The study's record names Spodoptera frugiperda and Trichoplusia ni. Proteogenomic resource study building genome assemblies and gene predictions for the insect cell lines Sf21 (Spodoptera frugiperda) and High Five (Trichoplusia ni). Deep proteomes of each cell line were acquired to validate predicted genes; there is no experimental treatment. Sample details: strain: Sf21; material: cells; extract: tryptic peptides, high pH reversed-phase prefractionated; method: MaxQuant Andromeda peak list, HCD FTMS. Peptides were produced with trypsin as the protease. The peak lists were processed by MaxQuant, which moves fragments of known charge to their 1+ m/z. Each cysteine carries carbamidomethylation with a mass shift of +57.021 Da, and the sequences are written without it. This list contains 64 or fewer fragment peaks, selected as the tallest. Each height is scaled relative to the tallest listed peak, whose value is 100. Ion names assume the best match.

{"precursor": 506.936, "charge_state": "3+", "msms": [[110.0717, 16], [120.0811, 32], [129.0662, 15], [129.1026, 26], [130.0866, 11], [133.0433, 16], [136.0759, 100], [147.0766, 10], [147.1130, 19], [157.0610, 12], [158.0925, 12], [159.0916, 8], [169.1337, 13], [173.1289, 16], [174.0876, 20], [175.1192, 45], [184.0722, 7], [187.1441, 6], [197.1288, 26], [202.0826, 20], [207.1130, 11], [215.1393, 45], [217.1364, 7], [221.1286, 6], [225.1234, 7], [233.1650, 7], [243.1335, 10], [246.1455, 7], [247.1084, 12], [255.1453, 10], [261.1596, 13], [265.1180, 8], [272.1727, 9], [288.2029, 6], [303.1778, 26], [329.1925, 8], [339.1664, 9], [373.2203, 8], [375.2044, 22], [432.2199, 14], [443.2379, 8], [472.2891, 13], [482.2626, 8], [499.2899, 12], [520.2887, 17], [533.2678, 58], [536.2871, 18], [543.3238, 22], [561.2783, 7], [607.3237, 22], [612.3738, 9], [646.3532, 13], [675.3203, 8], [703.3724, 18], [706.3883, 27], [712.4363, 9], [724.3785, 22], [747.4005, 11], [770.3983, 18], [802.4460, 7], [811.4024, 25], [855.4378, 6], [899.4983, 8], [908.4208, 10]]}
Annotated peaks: 175.1192 y1 | 303.1778 y3 | 432.2199 y4 | 533.2678 y5 | 646.3532 y6 | 747.4005 y7 | 499.2899 b4 | 612.3738 b5 | 158.0925 y1-NH3 | 482.2626 b4-NH3 | 855.4378 b7-H2O | 133.0433 immonium C(cam)
Suggested sequence: KLEQLCTITEGAR
Est. probability: 99%
Alternatives: none
Theoretical neutral mass: 1517.7872 Da | Backbone bonds with an ion: 8 of 12 | Neutral mass: 1517.786 Da | Order taken from the database: K1-Q4, G11-A12